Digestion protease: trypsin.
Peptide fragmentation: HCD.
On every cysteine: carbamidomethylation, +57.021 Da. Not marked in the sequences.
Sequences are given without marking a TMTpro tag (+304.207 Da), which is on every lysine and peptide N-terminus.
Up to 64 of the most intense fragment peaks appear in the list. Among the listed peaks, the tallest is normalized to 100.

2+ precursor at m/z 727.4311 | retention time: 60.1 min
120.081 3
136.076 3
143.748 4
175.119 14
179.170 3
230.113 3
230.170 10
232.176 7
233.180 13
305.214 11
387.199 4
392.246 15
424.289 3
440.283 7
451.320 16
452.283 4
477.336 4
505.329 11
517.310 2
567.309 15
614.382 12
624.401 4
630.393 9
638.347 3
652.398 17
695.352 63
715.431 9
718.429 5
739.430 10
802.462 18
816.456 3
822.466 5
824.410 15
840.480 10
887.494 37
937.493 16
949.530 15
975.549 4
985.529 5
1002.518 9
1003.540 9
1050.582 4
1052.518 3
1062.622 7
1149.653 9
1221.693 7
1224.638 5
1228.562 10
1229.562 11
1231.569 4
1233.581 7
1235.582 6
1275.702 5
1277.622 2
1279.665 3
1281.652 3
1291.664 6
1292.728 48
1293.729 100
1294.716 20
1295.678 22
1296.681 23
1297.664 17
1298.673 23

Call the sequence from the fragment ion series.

The precursor at m/z 727.4311 with charge 2+ has a neutral mass of 1452.848 Da.

y series, read from the C-terminus, starting from water plus a proton (19.018):
y1 451.320: +432.302 = K(+304.21)
y2 614.382: +163.062 = Y
y3 715.431: +101.049 = T
y4 802.462: +87.031 = S
y5 949.530: +147.068 = F
y6 1062.622: +113.092 = L/I
Intact peptide (MH+) less the final y ion: 391.23 = S with the terminal +304.21

In the b series, reading runs from the N-terminus and begins at a proton (1.007):
b1 392.246: +391.239 = S with the terminal +304.21
b2 505.329: +113.083 = L/I
b3 652.398: +147.069 = F
b4 739.430: +87.032 = S
b5 840.480: +101.050 = T
b6 1003.540: +163.060 = Y
Interval from the last b ion to the full peptide (MH+ less H2O): 432.30 = K(+304.21)

The sequence assigned to this spectrum is SLFSTYK, and its computed mass is 1452.847 Da. The steps do not tell L from I, so the letters chosen there are not shown by the ladders.

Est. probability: 99%
Matched peaks:
451.32	y1 +K
614.38	y2 +Y
715.43	y3 +T
802.46	y4 +S
949.53	y5 +F
1062.62	y6 +L
392.25	b1 +S
505.33	b2 +L
652.40	b3 +F
739.43	b4 +S
840.48	b5 +T
1003.54	b6 +Y
822.47	b5-H2O
985.53	b6-H2O
477.34	a2
624.40	a3
975.55	a6
718.43	precursor-H2O++
120.08	immonium F
136.08	immonium Y
305.21	intact tag